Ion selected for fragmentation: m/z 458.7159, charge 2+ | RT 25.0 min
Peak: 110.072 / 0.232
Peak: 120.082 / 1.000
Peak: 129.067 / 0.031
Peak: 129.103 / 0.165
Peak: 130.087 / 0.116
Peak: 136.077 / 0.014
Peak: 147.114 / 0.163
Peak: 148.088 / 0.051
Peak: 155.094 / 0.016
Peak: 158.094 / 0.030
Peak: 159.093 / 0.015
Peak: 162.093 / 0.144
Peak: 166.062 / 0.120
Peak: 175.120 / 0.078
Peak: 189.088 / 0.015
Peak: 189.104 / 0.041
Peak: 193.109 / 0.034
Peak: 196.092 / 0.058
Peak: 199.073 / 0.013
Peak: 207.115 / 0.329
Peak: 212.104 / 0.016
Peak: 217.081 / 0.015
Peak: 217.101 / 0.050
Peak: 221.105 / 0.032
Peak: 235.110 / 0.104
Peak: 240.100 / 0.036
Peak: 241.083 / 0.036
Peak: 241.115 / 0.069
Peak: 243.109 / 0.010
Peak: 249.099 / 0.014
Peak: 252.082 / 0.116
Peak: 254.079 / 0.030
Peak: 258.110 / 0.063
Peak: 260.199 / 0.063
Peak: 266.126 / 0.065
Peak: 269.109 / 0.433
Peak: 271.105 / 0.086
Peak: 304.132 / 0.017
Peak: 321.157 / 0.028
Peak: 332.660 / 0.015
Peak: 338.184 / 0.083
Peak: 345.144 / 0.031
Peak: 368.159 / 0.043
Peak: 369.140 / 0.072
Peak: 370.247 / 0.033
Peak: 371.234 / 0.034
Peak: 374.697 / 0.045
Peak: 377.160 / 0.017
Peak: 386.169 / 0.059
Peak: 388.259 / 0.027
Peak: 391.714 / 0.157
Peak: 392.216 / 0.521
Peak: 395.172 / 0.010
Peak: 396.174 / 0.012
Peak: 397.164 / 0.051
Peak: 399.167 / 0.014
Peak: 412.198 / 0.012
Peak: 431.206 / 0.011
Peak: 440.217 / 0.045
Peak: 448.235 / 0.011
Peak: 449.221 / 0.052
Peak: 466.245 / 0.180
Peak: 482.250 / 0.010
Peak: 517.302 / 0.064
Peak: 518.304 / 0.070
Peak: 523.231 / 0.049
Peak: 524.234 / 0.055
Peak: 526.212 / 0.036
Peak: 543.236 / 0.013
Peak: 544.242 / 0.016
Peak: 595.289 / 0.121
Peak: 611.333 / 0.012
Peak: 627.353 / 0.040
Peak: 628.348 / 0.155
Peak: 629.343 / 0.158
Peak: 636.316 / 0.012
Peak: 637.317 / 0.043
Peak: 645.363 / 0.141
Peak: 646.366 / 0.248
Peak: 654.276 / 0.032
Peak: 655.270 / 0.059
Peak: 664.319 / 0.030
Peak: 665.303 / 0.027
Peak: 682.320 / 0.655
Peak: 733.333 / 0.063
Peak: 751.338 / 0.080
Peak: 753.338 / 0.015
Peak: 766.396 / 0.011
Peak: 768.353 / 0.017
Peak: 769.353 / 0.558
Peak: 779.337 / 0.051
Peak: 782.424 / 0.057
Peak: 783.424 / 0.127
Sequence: FSSEQYR
Assignment confidence: near certain
PTMs: none; Calculated monoisotopic mass: 915.4086 Da; Share of listed intensity explained: 40%; Bonds covered: 6 of 6; Protein's organism: Homo sapiens; Order taken from the database: none
Ion assignments: 120.082 immonium F, 136.077 immonium Y, 158.094 y1-NH3, 175.120 y1, 207.115 a2, 217.101 b2-H2O, 235.110 b2, 304.132 b3-H2O, 321.157 y2-NH3, 332.660 y5-H2O++, 338.184 y2, 345.144 SEQ internal, 448.235 y3-H2O, 449.221 y3-NH3, 466.245 y3, 595.289 y4, 682.320 y5, 751.338 y6-H2O, 769.353 y6
Probable second peptide in the scan: MHQEQLK (2+), giving 147.114 y1, 260.199 y2, 269.109 b2, 388.259 y3, 517.302 y4, 526.212 b4, 645.363 y5, 654.276 b5, 782.424 y6

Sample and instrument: The sample was sourced from Homo sapiens. Peptide fragmentation: HCD.